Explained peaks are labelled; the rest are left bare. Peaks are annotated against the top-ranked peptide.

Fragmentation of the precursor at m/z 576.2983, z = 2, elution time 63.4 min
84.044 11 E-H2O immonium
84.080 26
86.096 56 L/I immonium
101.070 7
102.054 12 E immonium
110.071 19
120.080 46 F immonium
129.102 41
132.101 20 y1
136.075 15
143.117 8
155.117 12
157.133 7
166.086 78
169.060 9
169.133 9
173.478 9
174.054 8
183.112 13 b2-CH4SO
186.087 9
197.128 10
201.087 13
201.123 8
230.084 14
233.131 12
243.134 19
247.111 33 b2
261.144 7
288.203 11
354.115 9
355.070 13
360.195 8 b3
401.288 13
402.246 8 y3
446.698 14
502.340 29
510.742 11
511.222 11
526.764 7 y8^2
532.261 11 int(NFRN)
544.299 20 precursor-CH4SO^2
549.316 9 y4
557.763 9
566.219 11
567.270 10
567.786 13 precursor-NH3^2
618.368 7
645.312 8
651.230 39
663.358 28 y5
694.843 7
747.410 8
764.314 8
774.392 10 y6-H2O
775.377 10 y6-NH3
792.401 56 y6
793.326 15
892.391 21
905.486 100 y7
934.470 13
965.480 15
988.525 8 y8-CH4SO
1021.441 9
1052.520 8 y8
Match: VM(ox)LENFRNL (99%)
PTMs: oxidation on M2; Molecular formula: C50H82N14O15S; Share of listed intensity explained: 43%; Bonds covered: 7 of 8; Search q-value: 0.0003; Neutral mass: 1150.582 Da; Residues the ladder does not order: R7-N8

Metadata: Source organism: Homo sapiens. Conditions of this sample: run type: fraction series; strain: SK-N-MC expressing HLA-A*02:01; material: cells; health: Ewing sarcoma; treatment: interferon gamma; dose: 100 IU/mL; time: 24 h; extract: HLA class I peptides (bb7.2 immunoprecipitation); fraction: 4. No protease step here; the peptides were measured undigested. Mass spectrometer Orbitrap Fusion, fragmentation HCD.